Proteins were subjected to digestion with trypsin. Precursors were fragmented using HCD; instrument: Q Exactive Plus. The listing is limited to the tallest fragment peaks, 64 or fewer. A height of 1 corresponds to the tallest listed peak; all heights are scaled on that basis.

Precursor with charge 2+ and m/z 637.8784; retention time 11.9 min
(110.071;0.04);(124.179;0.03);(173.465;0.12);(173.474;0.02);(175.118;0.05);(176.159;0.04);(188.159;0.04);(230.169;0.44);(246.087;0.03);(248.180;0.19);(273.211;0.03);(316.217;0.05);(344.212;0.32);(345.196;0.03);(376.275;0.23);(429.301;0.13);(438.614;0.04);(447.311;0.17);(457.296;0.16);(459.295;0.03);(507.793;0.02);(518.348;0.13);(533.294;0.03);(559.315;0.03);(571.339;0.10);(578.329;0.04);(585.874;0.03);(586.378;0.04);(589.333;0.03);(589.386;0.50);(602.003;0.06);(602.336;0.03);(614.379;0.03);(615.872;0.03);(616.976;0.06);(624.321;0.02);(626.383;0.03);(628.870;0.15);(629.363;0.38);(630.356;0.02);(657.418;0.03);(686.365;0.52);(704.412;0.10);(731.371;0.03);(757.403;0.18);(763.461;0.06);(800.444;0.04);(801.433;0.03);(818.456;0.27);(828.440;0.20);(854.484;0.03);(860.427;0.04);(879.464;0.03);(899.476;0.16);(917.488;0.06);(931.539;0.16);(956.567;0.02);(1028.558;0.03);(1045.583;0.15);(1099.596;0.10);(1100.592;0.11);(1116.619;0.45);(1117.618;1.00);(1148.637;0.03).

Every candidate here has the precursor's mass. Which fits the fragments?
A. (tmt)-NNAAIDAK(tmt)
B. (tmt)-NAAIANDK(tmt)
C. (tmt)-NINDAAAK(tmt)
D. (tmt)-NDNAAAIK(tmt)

Final answer: C, (tmt)-NINDAAAK(tmt).

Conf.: 0.99
Matched peaks: 376.28 = y1, 447.31 = y2, 518.35 = y3, 589.39 = y4, 704.41 = y5, 818.46 = y6, 931.54 = y7, 344.21 = b1, 457.30 = b2, 571.34 = b3, 686.37 = b4, 757.40 = b5, 828.44 = b6, 899.48 = b7, 800.44 = y6-H2O, 801.43 = y6-NH3, 316.22 = a1, 429.30 = a2, 628.87 = precursor-H2O++, 629.36 = precursor-NH3++, 230.17 = intact tag